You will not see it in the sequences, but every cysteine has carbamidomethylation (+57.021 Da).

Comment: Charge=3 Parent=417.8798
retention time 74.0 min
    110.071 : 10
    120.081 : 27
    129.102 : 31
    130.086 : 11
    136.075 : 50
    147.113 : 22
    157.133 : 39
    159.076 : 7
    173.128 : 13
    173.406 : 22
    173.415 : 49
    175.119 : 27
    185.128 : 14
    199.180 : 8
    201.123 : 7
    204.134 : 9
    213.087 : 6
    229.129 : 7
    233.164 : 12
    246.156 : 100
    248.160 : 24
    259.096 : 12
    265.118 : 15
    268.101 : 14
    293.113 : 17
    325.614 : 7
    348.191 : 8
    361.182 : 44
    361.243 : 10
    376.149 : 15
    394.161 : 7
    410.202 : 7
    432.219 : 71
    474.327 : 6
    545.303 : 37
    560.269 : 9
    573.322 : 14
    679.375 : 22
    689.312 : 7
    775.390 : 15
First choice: ALYETELADAR (very high, 99%)
Modified residues: none; Error: +2.6 ppm; Matched intensity: 58%; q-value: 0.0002; From protein: Lamin-B1 (LMNB1, P20700); Species: Homo sapiens; Precursor neutral mass: 1250.618 Da
Fragment assignments:
175.119	y1
246.156	y2
361.182	y3
432.219	y4
545.303	y5
775.390	y7
185.128	b2
348.191	b3
229.129	y2-NH3
560.269	b5-H2O
689.312	b6-H2O
157.133	a2
265.118	int. YE-CO
293.113	int. YE
376.149	int. YET-H2O
394.161	int. YET
136.075	imm(Y)

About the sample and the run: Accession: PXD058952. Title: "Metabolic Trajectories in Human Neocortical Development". Sample from Homo sapiens. Enzyme: trypsin. Fragmentation by HCD; spectra measured on Orbitrap Fusion.